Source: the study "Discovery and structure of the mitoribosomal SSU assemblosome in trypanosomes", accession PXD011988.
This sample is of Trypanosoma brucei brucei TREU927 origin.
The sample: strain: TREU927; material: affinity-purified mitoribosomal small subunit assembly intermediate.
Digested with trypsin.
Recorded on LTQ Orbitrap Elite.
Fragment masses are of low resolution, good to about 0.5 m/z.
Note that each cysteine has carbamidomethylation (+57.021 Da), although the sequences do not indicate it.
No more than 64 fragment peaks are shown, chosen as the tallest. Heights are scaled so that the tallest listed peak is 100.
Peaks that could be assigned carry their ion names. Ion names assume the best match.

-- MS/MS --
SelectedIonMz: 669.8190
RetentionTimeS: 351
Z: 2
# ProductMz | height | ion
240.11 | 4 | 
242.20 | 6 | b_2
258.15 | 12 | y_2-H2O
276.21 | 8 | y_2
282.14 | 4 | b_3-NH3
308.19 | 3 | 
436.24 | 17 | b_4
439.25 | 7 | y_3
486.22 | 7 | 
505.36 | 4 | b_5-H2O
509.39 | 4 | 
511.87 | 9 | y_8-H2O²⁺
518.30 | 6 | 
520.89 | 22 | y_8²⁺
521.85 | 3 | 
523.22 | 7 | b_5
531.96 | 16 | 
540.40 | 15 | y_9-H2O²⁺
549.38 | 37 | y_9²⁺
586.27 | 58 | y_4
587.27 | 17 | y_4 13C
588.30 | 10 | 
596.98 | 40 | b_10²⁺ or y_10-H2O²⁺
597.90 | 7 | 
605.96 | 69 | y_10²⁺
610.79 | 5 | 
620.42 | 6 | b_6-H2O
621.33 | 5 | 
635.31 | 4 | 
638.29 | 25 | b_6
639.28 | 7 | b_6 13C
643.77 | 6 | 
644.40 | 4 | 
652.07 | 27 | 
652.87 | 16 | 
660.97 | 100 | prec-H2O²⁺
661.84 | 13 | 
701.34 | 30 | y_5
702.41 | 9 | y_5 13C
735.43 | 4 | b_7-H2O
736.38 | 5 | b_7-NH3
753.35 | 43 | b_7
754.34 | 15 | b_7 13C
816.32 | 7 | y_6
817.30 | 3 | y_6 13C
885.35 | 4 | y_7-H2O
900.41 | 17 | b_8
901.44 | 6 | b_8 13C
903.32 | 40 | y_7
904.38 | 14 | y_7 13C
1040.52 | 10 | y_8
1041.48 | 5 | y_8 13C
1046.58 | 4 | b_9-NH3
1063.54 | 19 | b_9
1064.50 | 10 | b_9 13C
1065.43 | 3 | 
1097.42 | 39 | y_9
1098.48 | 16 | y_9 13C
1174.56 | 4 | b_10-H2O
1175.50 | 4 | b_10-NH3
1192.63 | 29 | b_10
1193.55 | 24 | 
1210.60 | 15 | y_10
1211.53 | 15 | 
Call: KLGHSDDFYEK (prob. 99%)
PTMs: none
Calculated mass: 1337.6252 Da
Mass error: -1.3 ppm
Matched intensity: 82%
Bonds covered: 10 of 10
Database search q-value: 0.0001
Source protein: 60S ribosomal protein-like (Tb07.26A24.780, Q57X71)
Position in protein: 55-65
Precursor neutral mass: 1337.623 Da
Order not shown by the fragments: none